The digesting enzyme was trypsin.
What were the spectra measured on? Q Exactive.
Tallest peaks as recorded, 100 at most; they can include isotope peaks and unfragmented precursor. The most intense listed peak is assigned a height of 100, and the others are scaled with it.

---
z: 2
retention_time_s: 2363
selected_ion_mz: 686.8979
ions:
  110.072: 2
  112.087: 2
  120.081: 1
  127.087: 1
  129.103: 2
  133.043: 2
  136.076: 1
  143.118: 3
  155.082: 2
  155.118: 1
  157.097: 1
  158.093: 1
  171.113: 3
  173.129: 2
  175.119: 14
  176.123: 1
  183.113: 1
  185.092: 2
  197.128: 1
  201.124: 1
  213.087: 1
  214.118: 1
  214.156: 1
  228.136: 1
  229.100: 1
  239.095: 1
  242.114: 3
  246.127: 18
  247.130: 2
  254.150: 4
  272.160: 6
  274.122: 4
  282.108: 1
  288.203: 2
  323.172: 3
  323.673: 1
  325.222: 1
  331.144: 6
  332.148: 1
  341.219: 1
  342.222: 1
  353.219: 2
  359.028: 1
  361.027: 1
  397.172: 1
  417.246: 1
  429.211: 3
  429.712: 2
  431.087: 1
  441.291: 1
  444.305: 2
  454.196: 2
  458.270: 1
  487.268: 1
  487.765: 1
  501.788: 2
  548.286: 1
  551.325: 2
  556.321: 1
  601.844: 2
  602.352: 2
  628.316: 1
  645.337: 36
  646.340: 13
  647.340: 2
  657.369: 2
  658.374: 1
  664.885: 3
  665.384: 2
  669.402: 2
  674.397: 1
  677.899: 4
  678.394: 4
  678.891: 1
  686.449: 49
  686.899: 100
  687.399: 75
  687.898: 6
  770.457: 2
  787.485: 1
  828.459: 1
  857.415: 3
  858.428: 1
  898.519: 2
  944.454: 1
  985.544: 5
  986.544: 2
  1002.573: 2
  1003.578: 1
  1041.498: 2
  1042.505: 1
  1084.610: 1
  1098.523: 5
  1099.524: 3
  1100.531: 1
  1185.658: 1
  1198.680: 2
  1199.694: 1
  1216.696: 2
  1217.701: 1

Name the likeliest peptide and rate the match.
GLTVSQLTELRR, probability 99%

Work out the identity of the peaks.
m/z 112.09: imm. R-NH3
m/z 143.12: a2
m/z 158.09: y1-NH3
m/z 171.11: b2
m/z 175.12: y1
m/z 176.12: y1 isotope
m/z 254.15: b3-H2O
m/z 272.16: b3
m/z 353.22: b4-H2O
m/z 444.31: y3
m/z 501.79: y8^2+
m/z 551.33: y9^2+
m/z 556.32: y4-NH3
m/z 601.84: y10^2+
m/z 657.37: y5-NH3
m/z 658.37: y5-NH3 isotope
m/z 674.40: y5
m/z 677.90: prec-H2O^2+
m/z 678.39: prec-NH3^2+
m/z 678.89: prec-NH3^2+ isotope
m/z 686.90: prec^2+
m/z 687.40: prec^2+ isotope
m/z 687.90: prec^2+ 2nd isotope
m/z 770.46: y6-NH3
m/z 787.49: y6
m/z 898.52: y7-NH3
m/z 985.54: y8-NH3
m/z 986.54: y8-NH3 isotope
m/z 1002.57: y8
m/z 1003.58: y8 isotope
m/z 1084.61: y9-NH3
m/z 1185.66: y10-NH3
m/z 1198.68: b11

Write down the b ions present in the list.
b2, b3 and b11.

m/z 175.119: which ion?
The annotation at m/z 175.119 is y1, which stands for the last residue (R), charge 1+.

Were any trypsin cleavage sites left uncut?
1, after R11.

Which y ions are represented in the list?
y1, y3, y5, y6, y8, y9 and y10.